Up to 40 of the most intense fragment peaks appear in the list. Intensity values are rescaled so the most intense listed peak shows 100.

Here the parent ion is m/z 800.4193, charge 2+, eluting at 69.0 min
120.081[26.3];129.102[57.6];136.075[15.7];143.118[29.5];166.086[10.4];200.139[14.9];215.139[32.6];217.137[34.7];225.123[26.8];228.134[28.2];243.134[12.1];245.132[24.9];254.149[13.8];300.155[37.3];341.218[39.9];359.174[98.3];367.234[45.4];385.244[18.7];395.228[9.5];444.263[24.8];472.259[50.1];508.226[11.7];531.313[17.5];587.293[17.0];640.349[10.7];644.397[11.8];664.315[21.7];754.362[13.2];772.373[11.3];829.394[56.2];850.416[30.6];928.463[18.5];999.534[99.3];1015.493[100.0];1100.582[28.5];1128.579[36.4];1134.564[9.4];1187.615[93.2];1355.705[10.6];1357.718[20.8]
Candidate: MINLISVGGQHQGVF
Conf.: 0.99
Modified residues: none
Formula: C71H114N20O20S
Calculated monoisotopic mass: 1598.8239 Da
Precursor error: +0.1 ppm
From protein: Palmitoyl-protein thioesterase 1 (PPT1, P50897)
Residues: 133-147
Residues the ladder does not order: M1-I2, G9-Q10, H11-V14
Peak annotations:
166.086 y1
587.293 y5
772.373 y7
829.394 y8
928.463 y9
1015.493 y10
1128.579 y11
1355.705 y13
245.132 b2
359.174 b3
472.259 b4
217.137 a2
444.263 a4
341.218 internal INL
120.081 immonium F

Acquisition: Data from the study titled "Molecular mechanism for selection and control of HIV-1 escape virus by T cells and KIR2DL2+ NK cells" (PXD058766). Species listed for the study: Homo sapiens and Human immunodeficiency virus 1. HLA class I-peptide complexes immunoprecipitated with W6/32 from infected cells, acid-eluted, RP-HPLC pre-fractionated into odd/even pools; nanoLC C18 60 min gradient, Q Exactive HF-X DDA, HCD. Conditions of this sample: strain: CD4.221-C*12:02; material: B lymphoblastoid cells; treatment: HIV-1 NL4-3 PolV472A infection; genotype: virus Pol V472A mutant; time: 3 days post infection; extract: HLA class I peptides (W6/32 immunoprecipitation); fraction: even fraction pool. Enzyme field: none; sample not digested.